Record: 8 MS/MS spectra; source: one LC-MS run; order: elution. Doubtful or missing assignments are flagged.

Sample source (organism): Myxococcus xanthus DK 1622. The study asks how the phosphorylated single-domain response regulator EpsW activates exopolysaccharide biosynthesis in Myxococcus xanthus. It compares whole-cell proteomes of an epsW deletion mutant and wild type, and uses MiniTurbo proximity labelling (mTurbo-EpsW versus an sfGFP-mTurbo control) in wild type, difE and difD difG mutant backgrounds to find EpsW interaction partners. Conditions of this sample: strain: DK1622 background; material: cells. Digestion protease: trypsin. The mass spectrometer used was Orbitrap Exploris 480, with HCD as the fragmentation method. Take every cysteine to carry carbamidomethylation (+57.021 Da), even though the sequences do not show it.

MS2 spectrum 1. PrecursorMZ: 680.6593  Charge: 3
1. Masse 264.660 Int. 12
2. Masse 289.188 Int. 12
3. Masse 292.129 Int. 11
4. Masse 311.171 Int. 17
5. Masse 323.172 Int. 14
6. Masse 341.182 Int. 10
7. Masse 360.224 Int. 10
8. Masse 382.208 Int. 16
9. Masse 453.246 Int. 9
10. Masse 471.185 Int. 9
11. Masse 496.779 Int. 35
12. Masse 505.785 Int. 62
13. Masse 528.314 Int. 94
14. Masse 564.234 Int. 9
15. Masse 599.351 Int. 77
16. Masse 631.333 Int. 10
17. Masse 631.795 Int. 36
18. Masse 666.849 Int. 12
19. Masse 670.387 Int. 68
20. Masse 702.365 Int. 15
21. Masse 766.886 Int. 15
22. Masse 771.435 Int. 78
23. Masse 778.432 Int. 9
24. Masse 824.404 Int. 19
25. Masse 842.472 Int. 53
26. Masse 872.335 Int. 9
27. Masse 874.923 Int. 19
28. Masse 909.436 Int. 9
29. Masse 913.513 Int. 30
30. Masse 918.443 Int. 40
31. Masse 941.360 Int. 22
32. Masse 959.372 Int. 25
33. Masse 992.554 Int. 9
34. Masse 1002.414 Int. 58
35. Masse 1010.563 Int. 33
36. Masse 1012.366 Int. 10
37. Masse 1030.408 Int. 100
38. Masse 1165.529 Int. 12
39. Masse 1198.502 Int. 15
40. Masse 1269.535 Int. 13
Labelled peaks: nothing assigned
Best candidate: no peptide assigned

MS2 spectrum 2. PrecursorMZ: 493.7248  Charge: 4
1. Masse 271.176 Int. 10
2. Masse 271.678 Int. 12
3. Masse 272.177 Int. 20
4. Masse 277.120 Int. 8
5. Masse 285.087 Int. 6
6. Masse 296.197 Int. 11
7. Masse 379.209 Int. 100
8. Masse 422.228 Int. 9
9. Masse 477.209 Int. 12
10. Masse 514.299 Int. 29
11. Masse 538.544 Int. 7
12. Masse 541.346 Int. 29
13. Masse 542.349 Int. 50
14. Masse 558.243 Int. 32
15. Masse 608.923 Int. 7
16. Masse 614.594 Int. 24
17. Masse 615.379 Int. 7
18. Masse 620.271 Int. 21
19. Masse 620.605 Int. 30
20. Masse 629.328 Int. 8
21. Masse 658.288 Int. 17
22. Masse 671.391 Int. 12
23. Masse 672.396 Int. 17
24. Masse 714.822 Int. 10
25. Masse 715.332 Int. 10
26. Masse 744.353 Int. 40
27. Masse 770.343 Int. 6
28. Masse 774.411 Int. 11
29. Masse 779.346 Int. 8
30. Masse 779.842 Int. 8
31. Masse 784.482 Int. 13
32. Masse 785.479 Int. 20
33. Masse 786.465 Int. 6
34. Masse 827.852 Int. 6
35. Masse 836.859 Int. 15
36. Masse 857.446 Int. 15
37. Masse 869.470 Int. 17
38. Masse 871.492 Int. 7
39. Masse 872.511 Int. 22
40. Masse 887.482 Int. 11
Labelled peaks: 272.177: a2; 558.243: y14 3+; 620.271: y15 3+; 620.605: y15 3+ M+1; 658.288: y11 2+; 714.822: y12 2+; 744.353: b6; 770.343: y13-H2O 2+; 779.346: y13 2+; 779.842: y13 2+ M+1; 827.852: y14-H2O 2+; 836.859: y14 2+
Best candidate: IWDEISAACERDEIVK, carrying a calcium ion in place of two protons (+37.947 Da) at an undetermined site 40%

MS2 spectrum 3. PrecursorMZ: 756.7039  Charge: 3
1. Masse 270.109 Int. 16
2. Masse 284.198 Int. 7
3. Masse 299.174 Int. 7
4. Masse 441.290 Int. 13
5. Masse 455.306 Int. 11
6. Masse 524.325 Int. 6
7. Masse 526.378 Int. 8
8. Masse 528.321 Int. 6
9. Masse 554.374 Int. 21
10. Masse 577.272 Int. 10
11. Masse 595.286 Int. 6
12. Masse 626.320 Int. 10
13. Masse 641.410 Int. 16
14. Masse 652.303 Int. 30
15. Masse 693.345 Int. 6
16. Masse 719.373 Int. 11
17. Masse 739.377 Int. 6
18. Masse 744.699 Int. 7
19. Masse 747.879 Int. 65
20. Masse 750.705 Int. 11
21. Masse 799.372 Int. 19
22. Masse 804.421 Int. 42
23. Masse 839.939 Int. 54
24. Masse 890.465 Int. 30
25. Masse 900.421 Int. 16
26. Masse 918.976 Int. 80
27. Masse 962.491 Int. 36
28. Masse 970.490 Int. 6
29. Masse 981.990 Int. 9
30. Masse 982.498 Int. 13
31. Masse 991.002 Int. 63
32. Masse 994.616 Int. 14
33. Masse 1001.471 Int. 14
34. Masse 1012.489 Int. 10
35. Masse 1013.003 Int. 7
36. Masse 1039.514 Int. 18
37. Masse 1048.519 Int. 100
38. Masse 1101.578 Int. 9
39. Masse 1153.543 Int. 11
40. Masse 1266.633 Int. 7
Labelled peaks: 577.272: b11 2+; 595.286: y5; 652.303: y6; 750.705: p-NH3 3+; 799.372: y7; 890.465: y17 2+; 900.421: y8; 1001.471: y9; 1012.489: y19 2+; 1153.543: b11; 1266.633: b12
Best candidate: GWDENGRPVAALTTFGGAYER as its M+1 isotope 90%

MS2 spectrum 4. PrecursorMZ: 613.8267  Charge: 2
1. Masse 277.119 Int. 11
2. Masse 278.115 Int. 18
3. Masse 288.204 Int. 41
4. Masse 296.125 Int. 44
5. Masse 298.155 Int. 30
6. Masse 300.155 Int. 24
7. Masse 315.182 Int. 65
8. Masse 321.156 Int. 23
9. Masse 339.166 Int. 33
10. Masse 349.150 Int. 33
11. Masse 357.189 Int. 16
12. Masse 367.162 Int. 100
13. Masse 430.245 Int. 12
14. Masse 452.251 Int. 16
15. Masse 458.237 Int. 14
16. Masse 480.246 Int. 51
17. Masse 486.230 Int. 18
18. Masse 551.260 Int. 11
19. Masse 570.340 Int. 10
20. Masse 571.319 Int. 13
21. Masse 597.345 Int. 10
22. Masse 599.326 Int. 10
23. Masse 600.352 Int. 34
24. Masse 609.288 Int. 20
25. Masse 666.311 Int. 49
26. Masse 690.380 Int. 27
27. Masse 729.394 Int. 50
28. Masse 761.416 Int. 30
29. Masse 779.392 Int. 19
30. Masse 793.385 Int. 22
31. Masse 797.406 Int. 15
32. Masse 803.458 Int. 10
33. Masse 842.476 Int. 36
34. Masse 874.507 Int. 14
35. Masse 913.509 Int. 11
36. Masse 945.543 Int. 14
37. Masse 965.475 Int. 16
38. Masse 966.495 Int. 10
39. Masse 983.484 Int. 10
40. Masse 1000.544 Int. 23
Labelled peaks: 296.125: b3-H2O; 300.155: int LEG; 315.182: int WK; 367.162: b4-H2O; 430.245: y3; 480.246: b5-H2O; 600.352: y5; 609.288: b6-H2O; 666.311: b7-H2O; 729.394: y6; 779.392: b8-H2O; 797.406: b8; 842.476: y7; 913.509: y8; 965.475: b9-H2O; 983.484: b9; 1000.544: y9
Best candidate: EPSALEGLWKP 99%

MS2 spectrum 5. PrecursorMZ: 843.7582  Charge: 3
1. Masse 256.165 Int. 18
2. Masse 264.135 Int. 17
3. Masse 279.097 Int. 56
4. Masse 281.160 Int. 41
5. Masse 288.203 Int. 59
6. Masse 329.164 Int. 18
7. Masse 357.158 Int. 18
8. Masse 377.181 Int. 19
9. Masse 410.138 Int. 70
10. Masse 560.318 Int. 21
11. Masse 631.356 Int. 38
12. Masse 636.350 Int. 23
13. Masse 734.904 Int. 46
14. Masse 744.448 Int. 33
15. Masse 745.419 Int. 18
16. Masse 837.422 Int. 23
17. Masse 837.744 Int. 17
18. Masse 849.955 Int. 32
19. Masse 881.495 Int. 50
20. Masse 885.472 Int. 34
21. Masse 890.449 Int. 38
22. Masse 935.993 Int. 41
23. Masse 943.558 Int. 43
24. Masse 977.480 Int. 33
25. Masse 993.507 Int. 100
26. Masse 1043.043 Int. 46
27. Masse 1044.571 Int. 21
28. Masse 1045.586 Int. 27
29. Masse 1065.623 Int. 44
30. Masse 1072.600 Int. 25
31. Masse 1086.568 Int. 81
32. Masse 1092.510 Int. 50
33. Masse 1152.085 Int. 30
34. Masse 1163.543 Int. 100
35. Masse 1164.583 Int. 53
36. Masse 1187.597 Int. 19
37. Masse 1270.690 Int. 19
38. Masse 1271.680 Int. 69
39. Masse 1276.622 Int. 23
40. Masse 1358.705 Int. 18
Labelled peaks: 288.203: y2; 329.164: a4; 357.158: b4; 560.318: y5; 631.356: y6; 744.448: y7; 837.422: p-H2O 3+; 837.744: p-NH3 3+; 849.955: y16 2+; 881.495: y8; 885.472: y17 2+; 935.993: y18 2+; 993.507: y19 2+; 1043.043: y20 2+; 1065.623: y10; 1086.568: y21 2+; 1152.085: y22 2+; 1187.597: y23 2+
Best candidate: GPAMSVDTACSSSLVALHLAGQSLR as its M+1 isotope 99%

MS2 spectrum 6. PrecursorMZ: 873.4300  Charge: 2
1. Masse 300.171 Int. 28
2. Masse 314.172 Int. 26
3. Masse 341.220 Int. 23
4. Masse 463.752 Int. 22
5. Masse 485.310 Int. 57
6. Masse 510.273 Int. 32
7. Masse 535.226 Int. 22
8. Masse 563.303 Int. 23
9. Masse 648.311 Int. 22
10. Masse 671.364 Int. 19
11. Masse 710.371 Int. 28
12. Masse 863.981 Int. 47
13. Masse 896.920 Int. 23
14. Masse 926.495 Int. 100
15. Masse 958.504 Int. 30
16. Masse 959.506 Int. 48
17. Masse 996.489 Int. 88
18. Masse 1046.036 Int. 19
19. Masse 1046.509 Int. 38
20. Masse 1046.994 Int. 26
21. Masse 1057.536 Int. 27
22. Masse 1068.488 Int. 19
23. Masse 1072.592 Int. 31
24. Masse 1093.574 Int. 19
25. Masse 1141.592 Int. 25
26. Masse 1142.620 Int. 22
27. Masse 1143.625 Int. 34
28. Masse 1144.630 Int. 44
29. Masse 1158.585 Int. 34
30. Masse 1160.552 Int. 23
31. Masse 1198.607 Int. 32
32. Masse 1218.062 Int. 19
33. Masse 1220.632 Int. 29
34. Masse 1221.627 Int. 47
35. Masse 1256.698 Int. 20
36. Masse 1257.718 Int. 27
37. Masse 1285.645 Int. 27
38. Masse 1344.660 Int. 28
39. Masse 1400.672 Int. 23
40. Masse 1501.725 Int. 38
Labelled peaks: 563.303: y5; 710.371: y6; 1141.592: y10; 1198.607: y11; 1285.645: y12; 1400.672: y13; 1501.725: y14
Best candidate: MLTDSGGFQVFSLSEK 90%

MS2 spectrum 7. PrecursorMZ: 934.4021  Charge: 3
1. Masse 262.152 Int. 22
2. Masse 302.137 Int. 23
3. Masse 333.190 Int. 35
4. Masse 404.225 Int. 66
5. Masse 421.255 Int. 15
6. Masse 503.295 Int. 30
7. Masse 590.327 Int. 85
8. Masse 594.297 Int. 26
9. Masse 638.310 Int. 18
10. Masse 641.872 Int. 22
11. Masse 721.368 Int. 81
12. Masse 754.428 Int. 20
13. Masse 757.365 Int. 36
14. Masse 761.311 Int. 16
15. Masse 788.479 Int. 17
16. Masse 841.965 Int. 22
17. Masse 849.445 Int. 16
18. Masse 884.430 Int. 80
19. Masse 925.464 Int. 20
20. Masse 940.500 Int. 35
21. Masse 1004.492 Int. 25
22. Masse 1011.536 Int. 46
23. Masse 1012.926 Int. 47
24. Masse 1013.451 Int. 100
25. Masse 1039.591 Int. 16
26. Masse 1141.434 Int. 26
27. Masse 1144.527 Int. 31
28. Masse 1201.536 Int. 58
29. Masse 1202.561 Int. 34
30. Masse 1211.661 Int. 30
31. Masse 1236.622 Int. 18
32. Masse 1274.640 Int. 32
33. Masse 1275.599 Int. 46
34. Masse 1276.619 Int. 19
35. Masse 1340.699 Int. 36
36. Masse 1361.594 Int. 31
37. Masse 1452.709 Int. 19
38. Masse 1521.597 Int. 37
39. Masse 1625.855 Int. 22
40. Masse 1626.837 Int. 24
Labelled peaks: 262.152: y2; 333.190: y3; 404.225: y4; 503.295: y5; 590.327: y6; 594.297: b5-H2O; 721.368: y7; 757.365: b6-H2O; 761.311: y13 2+; 884.430: y8; 1012.926: y18 2+; 1144.527: y10; 1201.536: y11; 1521.597: y13
Best candidate: YSLFTYPYATACCGMEYMSVAASR as its M+2 isotope 90%

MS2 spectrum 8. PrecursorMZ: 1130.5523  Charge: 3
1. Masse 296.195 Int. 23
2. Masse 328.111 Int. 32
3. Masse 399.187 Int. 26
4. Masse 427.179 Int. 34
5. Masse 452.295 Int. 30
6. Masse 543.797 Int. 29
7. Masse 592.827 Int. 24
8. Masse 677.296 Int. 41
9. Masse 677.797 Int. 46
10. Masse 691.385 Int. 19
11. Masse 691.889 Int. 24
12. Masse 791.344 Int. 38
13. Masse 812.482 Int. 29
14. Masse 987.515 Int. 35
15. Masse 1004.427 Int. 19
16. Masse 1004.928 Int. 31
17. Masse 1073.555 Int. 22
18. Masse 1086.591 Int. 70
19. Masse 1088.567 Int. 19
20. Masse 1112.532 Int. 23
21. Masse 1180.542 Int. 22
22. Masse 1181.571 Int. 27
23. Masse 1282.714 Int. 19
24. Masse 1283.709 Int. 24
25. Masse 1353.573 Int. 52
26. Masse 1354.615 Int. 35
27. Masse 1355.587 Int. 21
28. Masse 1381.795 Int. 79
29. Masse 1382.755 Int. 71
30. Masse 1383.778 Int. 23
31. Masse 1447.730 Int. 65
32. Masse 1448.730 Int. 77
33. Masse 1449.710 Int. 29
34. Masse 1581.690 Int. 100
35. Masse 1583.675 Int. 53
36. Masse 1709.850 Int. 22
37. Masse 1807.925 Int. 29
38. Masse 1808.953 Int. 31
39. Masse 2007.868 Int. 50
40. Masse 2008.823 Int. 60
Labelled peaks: 296.195: int PVV; 328.111: int PDD; 427.179: int VPDD; 452.295: b4; 543.797: b10 2+; 677.296: y10 2+; 677.797: y10 2+ M+1; 691.385: b13 2+; 691.889: b13 2+ M+1; 791.344: y12 2+; 987.515: b9; 1004.427: y16 2+; 1004.928: y16 2+ M+1; 1086.591: b10; 1282.714: b12; 1283.709: b12 M+1; 1353.573: y10; 1381.795: b13; 1581.690: y12; 1807.925: b17; 2007.868: y16
Best candidate: RPVVPPPEDVPVVPDDVPMPTFCSFFEYR as its M+1 isotope 90%